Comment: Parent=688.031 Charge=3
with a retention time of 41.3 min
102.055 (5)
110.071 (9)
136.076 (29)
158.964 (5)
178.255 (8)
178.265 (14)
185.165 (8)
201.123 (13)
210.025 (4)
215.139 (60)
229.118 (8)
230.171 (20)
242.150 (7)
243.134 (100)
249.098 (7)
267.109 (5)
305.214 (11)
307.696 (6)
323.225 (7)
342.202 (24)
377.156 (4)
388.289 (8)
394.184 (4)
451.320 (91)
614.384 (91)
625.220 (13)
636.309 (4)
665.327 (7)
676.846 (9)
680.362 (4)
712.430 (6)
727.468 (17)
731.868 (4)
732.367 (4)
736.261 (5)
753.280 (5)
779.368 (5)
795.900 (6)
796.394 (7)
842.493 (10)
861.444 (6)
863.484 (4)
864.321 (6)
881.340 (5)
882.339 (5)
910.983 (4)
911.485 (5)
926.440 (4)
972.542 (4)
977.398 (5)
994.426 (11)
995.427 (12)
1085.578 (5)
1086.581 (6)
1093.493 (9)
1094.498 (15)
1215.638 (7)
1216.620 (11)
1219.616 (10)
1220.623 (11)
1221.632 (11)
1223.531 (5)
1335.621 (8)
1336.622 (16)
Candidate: IEVLQQHENEDIYK[TMTpro] (0.99)
Elemental formula: C85[13C]7H145N21[15N]2O30; Matched intensity: 62%; Backbone bonds with an ion: 7 of 13; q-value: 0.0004
Annotated peaks: imm E = 102.055 | imm H = 110.071 | imm Y = 136.076 | int(EV-CO) = 201.123 | a2 = 215.139 | int(EV) = 229.118 | int(LQ) = 242.150 | b2 = 243.134 | int(HE-H2O) = 249.098 | int(HE) = 267.109 | intact tag = 305.214 | y2²⁺ = 307.696 | b3 = 342.202 | int(QQH) = 394.184 | y1 = 451.320 | y2 = 614.384 | y3 = 727.468 | y9-NH3²⁺ = 731.868 | y9-NH3²⁺+i = 732.367 | y4 = 842.493 | y6 = 1085.578 | y6+i = 1086.581 | b11 = 1335.621

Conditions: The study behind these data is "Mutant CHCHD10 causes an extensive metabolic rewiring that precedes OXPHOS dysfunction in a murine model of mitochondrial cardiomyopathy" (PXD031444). This one is from Mus musculus. Sample details: material: heart. The protease used was trypsin. These are HCD spectra acquired on Orbitrap Fusion Lumos.